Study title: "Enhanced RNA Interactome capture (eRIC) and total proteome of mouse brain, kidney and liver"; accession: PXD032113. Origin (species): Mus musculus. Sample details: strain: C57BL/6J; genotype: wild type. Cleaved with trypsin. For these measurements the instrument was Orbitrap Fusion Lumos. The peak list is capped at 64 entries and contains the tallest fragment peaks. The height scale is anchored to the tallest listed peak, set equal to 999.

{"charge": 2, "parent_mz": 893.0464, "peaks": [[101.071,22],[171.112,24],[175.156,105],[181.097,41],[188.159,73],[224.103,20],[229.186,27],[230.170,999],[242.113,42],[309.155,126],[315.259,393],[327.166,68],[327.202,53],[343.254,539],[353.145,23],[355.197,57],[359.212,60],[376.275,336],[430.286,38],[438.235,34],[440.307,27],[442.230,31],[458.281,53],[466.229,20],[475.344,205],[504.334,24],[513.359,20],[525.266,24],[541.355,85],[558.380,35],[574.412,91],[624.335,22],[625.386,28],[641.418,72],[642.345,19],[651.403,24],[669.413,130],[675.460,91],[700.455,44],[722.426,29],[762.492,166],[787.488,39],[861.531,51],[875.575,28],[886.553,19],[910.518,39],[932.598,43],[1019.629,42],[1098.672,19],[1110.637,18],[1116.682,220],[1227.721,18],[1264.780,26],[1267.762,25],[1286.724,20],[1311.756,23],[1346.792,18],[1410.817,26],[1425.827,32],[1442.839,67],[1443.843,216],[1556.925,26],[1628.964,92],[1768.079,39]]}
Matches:
1. [TMT6plex]-LPTQPSGISTVVK[TMT6plex] | near certain, 99%
Modifications: a TMT 6/10/11-plex tag on the N-terminus and a TMT 6/10/11-plex tag on K13
Calculated monoisotopic mass: 1784.0813 Da
Bonds covered: 12 of 12
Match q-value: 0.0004
Protein: Low-density lipoprotein receptor-related protein 2 (Lrp2, A2ARV4)
Position in protein: 2634-2646
Taxon: Mus musculus
Precursor neutral mass: 1784.078 Da
Fragment matches: 101.07 -> imm(Q) | 171.11 -> int(GI) | 224.10 -> int(PSG-18) | 230.17 -> intact tag | 242.11 -> int(PSG) | 309.16 -> int(PTQ-18) | 315.26 -> a1 | 327.17 -> int(PTQ) | 343.25 -> b1 | 355.20 -> int(PSGI) | 376.28 -> y1 | 440.31 -> b2 | 442.23 -> int(PSGIS) | 475.34 -> y2 | 513.36 -> a3 | 541.36 -> b3 | 574.41 -> y3 | 641.42 -> a4 | 651.40 -> b4-18 | 669.41 -> b4 | 675.46 -> y4 | 762.49 -> y5 | 875.58 -> y6 | 910.52 -> b7 | 932.60 -> y7 | 1019.63 -> y8 | 1098.67 -> y9-18 | 1110.64 -> b9 | 1116.68 -> y9 | 1227.72 -> y10-17 | 1442.84 -> y12